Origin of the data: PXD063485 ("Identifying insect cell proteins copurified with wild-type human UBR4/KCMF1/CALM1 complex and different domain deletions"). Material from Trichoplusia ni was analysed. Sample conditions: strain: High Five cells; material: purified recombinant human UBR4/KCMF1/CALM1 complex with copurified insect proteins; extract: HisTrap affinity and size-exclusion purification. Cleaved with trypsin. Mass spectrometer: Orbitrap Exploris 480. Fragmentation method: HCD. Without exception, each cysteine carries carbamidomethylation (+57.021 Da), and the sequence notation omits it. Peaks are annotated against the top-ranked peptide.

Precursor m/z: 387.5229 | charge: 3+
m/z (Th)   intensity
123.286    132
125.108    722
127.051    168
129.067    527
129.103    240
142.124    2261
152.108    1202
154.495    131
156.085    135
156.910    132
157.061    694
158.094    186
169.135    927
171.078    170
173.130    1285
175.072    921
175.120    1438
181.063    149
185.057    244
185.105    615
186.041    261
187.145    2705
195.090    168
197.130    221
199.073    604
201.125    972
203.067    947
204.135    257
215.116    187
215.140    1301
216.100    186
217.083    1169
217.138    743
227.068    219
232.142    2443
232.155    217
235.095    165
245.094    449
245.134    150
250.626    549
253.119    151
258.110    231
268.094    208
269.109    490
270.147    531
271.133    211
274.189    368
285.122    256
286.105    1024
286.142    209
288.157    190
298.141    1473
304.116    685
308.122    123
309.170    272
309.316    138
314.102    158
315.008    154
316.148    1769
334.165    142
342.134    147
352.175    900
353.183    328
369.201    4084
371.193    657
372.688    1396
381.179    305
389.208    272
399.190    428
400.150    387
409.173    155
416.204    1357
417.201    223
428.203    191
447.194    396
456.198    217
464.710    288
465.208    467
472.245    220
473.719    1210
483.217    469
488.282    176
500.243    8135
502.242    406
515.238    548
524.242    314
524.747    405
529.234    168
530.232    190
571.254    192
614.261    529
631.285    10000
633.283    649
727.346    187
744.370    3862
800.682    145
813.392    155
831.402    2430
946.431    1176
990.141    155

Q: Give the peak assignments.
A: 175.120 [y1], 232.142 [y2], 369.201 [y3], 185.105 [y3++], 500.243 [y4], 250.626 [y4++], 631.285 [y5], 316.148 [y5++], 744.370 [y6], 372.688 [y6++], 831.402 [y7], 416.204 [y7++], 946.431 [y8], 473.719 [y8++], 524.242 [y9++], 215.140 [b2], 417.201 [b4], 158.094 [y1-NH3], 215.116 [y2-NH3], 352.175 [y3-NH3], 483.217 [y4-NH3], 614.261 [y5-NH3], 727.346 [y6-NH3], 813.392 [y7-H2O], 464.710 [y8-H2O++], 465.208 [y8-NH3++], 515.238 [y9-H2O++], 197.130 [b2-H2O], 399.190 [b4-H2O], 187.145 [a2], 389.208 [a4], 173.130 [internal-SL-CO], 175.072 [internal-N(deam)S-CO], 185.057 [internal-N(deam)S-H2O], 195.090 [internal-HG], 199.073 [internal-TN(deam)-H2O], 201.125 [internal-SL], 203.067 [internal-N(deam)S], 217.083 [internal-TN(deam)], 217.138 [internal-LM-CO], 245.134 [internal-LM], 269.109 [internal-MH], 286.105 [internal-TN(deam)S-H2O], 304.116 [internal-TN(deam)S], 400.150 [internal-MMH], 447.194 [internal-N(deam)SLM], 524.747 [y9++ isotope]

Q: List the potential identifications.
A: LTN(deam)SLMMHGR
Certainty: almost certain